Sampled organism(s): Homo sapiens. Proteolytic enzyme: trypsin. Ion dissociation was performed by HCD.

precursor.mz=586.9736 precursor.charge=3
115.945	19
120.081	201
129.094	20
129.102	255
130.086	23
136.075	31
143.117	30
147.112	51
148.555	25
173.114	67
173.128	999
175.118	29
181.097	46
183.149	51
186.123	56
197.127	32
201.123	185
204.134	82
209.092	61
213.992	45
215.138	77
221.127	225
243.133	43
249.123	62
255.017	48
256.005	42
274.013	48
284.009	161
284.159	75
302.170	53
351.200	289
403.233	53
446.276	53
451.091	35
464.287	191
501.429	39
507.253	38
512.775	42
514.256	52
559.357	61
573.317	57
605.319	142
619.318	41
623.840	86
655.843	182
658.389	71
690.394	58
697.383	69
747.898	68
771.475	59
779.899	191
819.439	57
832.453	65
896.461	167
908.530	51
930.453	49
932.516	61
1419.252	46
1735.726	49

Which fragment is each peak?
* 147.11 = y1 +K
* 204.13 = y2 +G
* 351.20 = y3 +F
* 464.29 = y4 +I
* 896.46 = y8
* 512.78 = y9^2+ +K
* 605.32 = y12^2+ +GGA
* 655.84 = y13^2+ +T
* 779.90 = y15^2+ +TF
* 201.12 = b2 +SL
* 302.17 = b3 +T
* 129.10 = y1-18
* 130.09 = y1-17
* 186.12 = y2-18
* 446.28 = y4-18
* 832.45 = y8-64
* 573.32 = y12-64^2+
* 623.84 = y13-64^2+
* 747.90 = y15-64^2+
* 284.16 = b3-18
* 173.13 = a2
* 197.13 = LT-18 internal
* 215.14 = LT internal
* 221.13 = TF-28 internal
* 249.12 = TF internal
* 120.08 = imm F

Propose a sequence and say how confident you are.
SLTFTGGAKGLM(+15.99)DIFGK
P(correct): 99%

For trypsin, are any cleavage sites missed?
1 missed, following K9.